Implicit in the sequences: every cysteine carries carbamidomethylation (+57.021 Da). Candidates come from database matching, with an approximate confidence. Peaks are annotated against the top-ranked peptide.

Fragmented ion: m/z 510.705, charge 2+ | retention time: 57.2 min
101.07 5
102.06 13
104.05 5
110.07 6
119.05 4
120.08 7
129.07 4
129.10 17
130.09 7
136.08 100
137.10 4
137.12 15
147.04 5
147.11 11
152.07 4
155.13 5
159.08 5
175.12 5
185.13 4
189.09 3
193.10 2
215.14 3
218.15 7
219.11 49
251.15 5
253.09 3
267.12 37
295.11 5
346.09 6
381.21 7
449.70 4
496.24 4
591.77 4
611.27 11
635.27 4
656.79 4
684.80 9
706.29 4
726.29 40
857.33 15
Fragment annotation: 147.11 [y1 +K], 218.15 [y2 +A], 381.21 [y3 +Y], 496.24 [y4 +D], 611.27 [y5 +N[Deamidated]], 726.29 [y6 +D], 857.33 [y7 +M], 295.11 [b2 +YM], 129.10 [y1-H2O], 130.09 [y1-NH3], 267.12 [a2], 346.09 [int DN[Deamidated]D], 104.05 [M immonium], 136.08 [Y immonium]
Possible sequences: {"YMDN[Deamidated]DYAK": "99%"}
Modifications: deamidation on N4
Matched intensity: 60%
Cleavages seen: 7 of 7
Order not shown by the fragments: none

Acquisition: The sample under study is from Homo sapiens. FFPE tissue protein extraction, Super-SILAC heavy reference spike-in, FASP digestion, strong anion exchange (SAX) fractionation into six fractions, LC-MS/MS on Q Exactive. The sample: material: prostate tissue (FFPE radical prostatectomy); extract: whole cell protein extract, SAX fractionated; method: Super-SILAC spike-in reference, Q Exactive. Proteins were cut into peptides with trypsin. Precursor fragmentation: HCD.